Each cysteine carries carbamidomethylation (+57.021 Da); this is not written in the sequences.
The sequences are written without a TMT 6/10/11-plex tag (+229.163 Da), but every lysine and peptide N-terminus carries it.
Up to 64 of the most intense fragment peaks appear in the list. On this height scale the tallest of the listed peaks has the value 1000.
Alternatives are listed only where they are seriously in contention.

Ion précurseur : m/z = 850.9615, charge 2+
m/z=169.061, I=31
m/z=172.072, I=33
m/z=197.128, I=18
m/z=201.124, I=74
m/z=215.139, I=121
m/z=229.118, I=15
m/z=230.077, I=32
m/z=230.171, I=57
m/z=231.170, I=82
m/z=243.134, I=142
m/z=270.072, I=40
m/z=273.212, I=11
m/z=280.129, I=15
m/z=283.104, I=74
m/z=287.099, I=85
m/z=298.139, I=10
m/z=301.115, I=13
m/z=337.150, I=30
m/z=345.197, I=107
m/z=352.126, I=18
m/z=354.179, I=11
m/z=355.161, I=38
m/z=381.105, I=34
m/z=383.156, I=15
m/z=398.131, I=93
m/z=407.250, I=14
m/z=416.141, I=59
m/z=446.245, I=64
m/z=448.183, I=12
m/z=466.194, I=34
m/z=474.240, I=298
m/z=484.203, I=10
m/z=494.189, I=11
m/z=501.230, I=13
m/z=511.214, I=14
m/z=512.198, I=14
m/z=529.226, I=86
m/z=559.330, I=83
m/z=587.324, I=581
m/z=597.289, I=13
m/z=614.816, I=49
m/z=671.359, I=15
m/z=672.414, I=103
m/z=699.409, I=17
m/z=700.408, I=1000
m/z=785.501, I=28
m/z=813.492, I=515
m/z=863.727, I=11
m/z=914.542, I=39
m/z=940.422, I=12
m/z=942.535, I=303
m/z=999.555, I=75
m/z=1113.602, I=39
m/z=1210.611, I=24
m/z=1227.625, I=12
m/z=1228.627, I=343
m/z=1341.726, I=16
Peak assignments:
  231.170 y2 +LV
  345.197 b1 +D
  474.240 b2 +E
  587.324 b3 +L
  700.408 b4 +I
  813.492 b5 +L
  942.535 b6 +E
  999.555 b7 +G
  1113.602 b8 +N
  1228.627 b9 +D
  1210.611 b9-H2O
  446.245 a2
  559.330 a3
  672.414 a4
  785.501 a5
  914.542 a6
  172.072 int. GN
  201.124 int. DI-CO
  215.139 int. EL-CO
  229.118 int. DI
  230.077 int. ND
  243.134 int. EL
  283.104 int. EGN-H2O
  287.099 int. GND
  301.115 int. EGN
  416.141 int. EGND
  230.171 whole tag
Rank 1: DELILEGNDIELV
Estimated confidence: 0.99
Modified residues: only the fixed ones | Chemical formula: C72[13C]4H126N15[15N]O27 | Precursor mass error: +0.1 ppm | Share of listed intensity explained: 86% | Bond coverage: 10 of 12 | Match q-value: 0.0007 | Source protein: Large ribosomal subunit protein uL6 (RPL9, P32969) | Position in protein: 142-154 | Precursor neutral mass: 1699.908 Da | Cleavage: one end was not made by the enzyme

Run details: Sample origin: Homo sapiens. The sample: material: lung tissue; clinical group: never-smoker lung adenocarcinoma without EGFR or ALK alteration; extract: tryptic peptides, high-pH reversed-phase fraction, global proteome; fraction: 6. Proteins were digested with trypsin. The instrument in this experiment was Q Exactive; ions were fragmented by HCD.